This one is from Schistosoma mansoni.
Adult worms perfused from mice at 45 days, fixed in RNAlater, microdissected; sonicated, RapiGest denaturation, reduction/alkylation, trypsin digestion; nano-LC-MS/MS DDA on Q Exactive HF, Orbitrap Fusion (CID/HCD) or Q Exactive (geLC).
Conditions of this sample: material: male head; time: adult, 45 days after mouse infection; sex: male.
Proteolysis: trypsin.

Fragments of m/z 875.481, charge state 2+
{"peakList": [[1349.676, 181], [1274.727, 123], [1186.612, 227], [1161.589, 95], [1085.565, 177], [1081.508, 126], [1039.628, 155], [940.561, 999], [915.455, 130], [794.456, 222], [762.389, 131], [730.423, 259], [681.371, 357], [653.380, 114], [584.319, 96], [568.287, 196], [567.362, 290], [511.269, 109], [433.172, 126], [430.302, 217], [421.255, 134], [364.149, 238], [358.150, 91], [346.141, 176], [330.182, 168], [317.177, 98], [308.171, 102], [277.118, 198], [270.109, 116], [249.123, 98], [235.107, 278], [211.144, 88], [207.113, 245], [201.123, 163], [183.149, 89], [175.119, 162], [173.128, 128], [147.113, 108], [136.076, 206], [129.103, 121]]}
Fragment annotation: 147.113 [y1], 430.302 [y4], 567.362 [y5], 730.423 [y6], 940.561 [y8], 1039.628 [y9], 201.123 [b2], 129.103 [y1-18], 330.182 [b3-18], 173.128 [a2], 308.171 [int HGL], 346.141 [int SFE-18], 358.150 [int YHG], 364.149 [int SFE], 421.255 [int HGLL], 511.269 [int PIYH], 568.287 [int PIYHG], 681.371 [int PIYHGL], 136.076 [imm. Y]
Peptide matches:
1) ISFESFVPIYHGLLK (prob. 0.99)
Modified residues: none; Calculated mass: 1748.9501 Da; Backbone bonds with an ion: 7 of 14; Taxon: Schistosoma mansoni; Precursor neutral mass: 1748.947 Da
Looks chimeric with: EASIYTGITLSEYFR, 2+, precursor 875.44. Ions: 175.119 [y1], 915.455 [y7], 1085.565 [y9], 1186.612 [y10], 1349.676 [y11]